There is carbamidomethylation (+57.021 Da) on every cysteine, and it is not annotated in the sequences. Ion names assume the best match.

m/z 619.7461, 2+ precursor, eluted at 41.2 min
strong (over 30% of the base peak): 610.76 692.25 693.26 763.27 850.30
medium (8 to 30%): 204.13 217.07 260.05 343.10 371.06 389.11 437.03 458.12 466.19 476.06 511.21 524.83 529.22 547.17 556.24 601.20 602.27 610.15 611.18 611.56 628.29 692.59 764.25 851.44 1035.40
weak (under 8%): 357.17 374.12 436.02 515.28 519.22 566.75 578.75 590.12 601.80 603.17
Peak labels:
ion	m/z
y2	204.13
y4	466.19
y6	692.25
y7	763.27
y8	850.30
b3	260.05
b4	389.11
b5	476.06
b6	547.17
b10	1035.40
y10-H2O++	524.83
b4-H2O	371.06
b5-H2O	458.12
b6-H2O	529.22
a6	519.22
precursor-H2O++	610.76
y7 isotope	764.25
y8 isotope	851.44
Putative IDs:
1. GDSESAPEM(+15.99)DGK 0.99
Formula: C47H75N13O24S; Monoisotopic mass: 1237.4769 Da; Precursor error: +0.6 ppm; Bonds covered: 6 of 11; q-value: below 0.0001; Observed mass: 1237.478 Da

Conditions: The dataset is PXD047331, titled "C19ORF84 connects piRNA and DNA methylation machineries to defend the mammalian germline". The material is from Mus musculus. The proteins were cleaved with trypsin. Fragmentation: HCD; instrument: Orbitrap Fusion Lumos. MS2 resolution: low (0.5 m/z tolerance).